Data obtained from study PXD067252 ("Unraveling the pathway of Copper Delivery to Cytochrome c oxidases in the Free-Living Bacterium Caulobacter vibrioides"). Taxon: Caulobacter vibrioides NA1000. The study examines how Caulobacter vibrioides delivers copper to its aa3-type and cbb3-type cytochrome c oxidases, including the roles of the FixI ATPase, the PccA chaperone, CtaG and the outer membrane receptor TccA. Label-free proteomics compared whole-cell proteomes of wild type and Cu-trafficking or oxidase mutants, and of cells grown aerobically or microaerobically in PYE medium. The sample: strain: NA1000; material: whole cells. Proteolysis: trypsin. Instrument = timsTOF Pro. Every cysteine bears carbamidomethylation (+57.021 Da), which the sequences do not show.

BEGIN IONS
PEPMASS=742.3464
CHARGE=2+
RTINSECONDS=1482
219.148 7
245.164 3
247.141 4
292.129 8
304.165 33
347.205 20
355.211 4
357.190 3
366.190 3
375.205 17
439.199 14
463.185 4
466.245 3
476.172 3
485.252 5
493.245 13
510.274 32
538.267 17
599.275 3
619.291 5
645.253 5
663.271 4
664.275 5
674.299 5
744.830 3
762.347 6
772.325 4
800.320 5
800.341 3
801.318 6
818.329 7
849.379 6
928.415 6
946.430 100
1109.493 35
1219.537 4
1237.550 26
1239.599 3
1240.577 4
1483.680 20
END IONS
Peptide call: FVGAYPSYDEAHK
Confidence: 0.99
Mods: none; Elemental formula: C69H94N16O21; Calculated mass: 1482.6779 Da; Share of listed intensity explained: 74%; Backbone bonds with an ion: 8 of 12; Protein match: Inositol monophosphatase (CCNA_00309, A0A0H3C6H7); Location: 34-46; Measured neutral mass: 1482.678 Da; Order taken from the database: F1-V2, D9-E10, A11-K13
Marked peaks:
a2+	219.15
b2+	247.14
internal GAY	292.13
b3+	304.17
y3+	355.21
b4-H2O+	357.19
b4+	375.21
internal PSYD	463.19
y4-H2O+	466.25
a5+	510.27
b5+	538.27
y5+	599.28
y6+	762.35
y7+	849.38
y8-H2O+	928.42
y8+	946.43
y9+	1109.49
y11-H2O+	1219.54
y11+	1237.55
prec+	1483.68